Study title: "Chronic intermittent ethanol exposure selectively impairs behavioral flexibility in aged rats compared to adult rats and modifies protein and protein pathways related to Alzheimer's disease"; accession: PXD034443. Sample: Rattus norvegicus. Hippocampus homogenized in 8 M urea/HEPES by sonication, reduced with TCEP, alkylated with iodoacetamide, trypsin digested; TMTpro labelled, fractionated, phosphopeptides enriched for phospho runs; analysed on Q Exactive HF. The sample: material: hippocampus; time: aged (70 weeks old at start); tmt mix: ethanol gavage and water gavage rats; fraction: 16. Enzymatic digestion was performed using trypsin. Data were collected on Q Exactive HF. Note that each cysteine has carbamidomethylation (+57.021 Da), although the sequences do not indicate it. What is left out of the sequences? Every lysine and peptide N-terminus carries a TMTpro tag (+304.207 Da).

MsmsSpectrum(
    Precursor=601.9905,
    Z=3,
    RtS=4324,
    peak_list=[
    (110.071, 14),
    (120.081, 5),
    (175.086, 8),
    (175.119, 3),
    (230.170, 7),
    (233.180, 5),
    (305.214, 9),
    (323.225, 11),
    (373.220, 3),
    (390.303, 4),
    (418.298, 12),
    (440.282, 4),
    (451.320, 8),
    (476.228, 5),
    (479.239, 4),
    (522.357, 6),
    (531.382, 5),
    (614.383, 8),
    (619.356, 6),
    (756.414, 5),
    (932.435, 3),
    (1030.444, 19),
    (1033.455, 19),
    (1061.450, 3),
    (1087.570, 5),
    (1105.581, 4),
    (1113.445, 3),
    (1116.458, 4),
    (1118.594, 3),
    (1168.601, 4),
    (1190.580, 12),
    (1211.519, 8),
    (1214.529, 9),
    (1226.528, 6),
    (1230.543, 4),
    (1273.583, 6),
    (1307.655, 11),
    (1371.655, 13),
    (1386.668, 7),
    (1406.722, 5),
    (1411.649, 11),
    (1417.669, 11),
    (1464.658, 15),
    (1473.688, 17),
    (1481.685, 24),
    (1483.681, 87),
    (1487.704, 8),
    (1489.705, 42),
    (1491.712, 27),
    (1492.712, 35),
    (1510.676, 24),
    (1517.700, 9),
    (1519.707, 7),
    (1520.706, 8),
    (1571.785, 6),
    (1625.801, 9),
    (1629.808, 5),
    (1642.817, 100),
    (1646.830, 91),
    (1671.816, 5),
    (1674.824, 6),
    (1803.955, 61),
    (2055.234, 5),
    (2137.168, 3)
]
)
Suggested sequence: LIFQSCDYK and a sodium ion in place of a proton (+21.982 Da), position not fixed by the fragments (30%)
Labelled peaks: 120.081 [imm. F]; 305.214 [cleaved tag]; 390.303 [a1]; 418.298 [b1]; 451.320 [y1]; 531.382 [b2]; 614.383 [y2]; 1190.580 [b7]; 1273.583 [y7]; 1386.668 [y8]; 1803.955 [p]